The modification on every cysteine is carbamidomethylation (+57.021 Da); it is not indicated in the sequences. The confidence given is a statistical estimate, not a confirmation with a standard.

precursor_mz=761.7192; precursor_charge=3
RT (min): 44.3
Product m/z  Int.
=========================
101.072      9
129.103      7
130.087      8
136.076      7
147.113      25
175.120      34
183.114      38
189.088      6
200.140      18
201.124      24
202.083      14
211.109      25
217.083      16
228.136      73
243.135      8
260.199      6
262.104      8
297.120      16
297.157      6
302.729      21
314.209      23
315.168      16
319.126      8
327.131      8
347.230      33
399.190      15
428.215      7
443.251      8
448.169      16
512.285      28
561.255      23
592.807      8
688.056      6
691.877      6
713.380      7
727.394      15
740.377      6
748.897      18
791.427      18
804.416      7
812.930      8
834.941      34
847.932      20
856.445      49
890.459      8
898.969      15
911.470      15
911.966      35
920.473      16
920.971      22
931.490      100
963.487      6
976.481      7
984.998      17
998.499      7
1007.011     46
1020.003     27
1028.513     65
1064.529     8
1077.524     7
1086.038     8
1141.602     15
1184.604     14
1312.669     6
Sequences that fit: {"LNSEQSQALQHQ[Deamidated]QETGRSLK": "50%", "LNSEQSQALQHQQ[Deamidated]ETGRSLK": "45%"}
Localization is not certain.
Neutral mass: 2282.136 Da
Peak labels for the leading candidate: 147.11: y1, 260.20: y2, 347.23: y3, 1184.60: y10, 592.81: y10++, 1312.67: y11, 713.38: y12++, 748.90: y13++, 812.93: y14++, 856.45: y15++, 920.47: y16++, 985.00: y17++, 1028.51: y18++, 228.14: b2, 315.17: b3, 129.10: y1-H2O, 130.09: y1-NH3, 804.42: y14-NH3++, 847.93: y15-NH3++, 911.47: y16-H2O++, 911.97: y16-NH3++, 976.48: y17-NH3++, 1020.00: y18-NH3++, 211.11: b2-NH3, 297.16: b3-H2O, 200.14: a2, 183.11: int(SL-H2O), 189.09: int(SE-CO), 201.12: int(SL), 202.08: int(NS), 217.08: int(SE), 101.07: imm Q, 920.97: y16++ isotope

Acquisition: The sample derives from Homo sapiens. Conditions of this sample: material: saliva; clinical group: healthy. Digestion of the proteins employed trypsin. Fragmentation used: HCD.